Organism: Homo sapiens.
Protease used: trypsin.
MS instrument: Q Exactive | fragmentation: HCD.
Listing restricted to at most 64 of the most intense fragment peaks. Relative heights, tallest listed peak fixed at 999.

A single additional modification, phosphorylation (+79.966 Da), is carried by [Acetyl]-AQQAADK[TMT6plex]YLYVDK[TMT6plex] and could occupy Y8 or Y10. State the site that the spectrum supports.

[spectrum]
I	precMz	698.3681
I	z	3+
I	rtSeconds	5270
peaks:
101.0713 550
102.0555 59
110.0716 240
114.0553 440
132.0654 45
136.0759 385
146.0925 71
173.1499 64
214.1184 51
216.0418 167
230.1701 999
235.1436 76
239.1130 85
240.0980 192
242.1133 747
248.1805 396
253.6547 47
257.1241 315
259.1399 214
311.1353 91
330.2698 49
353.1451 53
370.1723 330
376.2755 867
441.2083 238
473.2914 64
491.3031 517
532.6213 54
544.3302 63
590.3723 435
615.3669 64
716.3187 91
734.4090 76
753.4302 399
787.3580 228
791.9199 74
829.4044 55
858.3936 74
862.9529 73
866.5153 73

The fragment evidence, y4 at 753.4302 and y5 at 866.5153, agrees with Y8 but not with Y10. [Acetyl]-AQQAADK[TMT6plex]Y[Phospho]LYVDK[TMT6plex], with Y8 as the site.

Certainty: high, 90%
Peaks accounted for: 101.0713 Imm-Q | 114.0553 b1 | 136.0759 Imm-Y | 214.1184 a2 | 216.0418 Imm-Y(ph) | 230.1701 intact tag | 242.1133 b2 | 257.1241 internal QQ | 353.1451 b3-NH3 | 370.1723 b3 | 376.2755 y1 | 441.2083 b4 | 473.2914 y2-H2O | 491.3031 y2 | 544.3302 internal ADK[TMT6plex] | 590.3723 y3 | 615.3669 internal AADK[TMT6plex] | 716.3187 internal DK[TMT6plex]Y[Phospho] | 753.4302 y4 | 787.3580 internal ADK[TMT6plex]Y[Phospho] | 829.4044 internal DK[TMT6plex]Y[Phospho]L | 866.5153 y5